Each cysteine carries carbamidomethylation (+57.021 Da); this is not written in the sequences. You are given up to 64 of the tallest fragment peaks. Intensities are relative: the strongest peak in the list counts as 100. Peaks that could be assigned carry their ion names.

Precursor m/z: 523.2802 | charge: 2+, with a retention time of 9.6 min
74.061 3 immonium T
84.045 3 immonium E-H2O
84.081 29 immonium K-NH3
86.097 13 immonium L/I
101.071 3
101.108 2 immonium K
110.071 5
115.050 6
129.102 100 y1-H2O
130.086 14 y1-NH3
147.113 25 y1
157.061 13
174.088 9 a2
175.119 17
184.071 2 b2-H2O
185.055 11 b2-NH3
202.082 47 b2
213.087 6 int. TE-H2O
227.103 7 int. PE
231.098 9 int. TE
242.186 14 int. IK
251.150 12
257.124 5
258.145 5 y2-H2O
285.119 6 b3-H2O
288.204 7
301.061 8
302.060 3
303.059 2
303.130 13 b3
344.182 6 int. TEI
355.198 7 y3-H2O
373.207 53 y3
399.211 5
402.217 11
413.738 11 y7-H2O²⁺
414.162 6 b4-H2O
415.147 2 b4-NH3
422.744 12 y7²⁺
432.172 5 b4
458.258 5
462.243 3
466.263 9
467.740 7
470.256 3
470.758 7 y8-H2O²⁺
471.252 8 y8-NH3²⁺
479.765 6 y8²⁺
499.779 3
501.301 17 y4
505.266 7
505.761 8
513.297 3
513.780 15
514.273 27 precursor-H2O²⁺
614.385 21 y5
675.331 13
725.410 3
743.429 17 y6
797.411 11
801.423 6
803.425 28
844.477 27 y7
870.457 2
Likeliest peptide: SNTEIKPEK 0.99
PTMs: none
Formula: C44H76N12O17
Intensity explained: 71%
Cleavages seen: 7 of 8
Precursor neutral mass: 1044.546 Da
Residues the ladder does not order: P7-E8

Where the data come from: Taxonomy: Nasonia vitripennis. The digest was prepared with trypsin. Instrument: Q Exactive HF.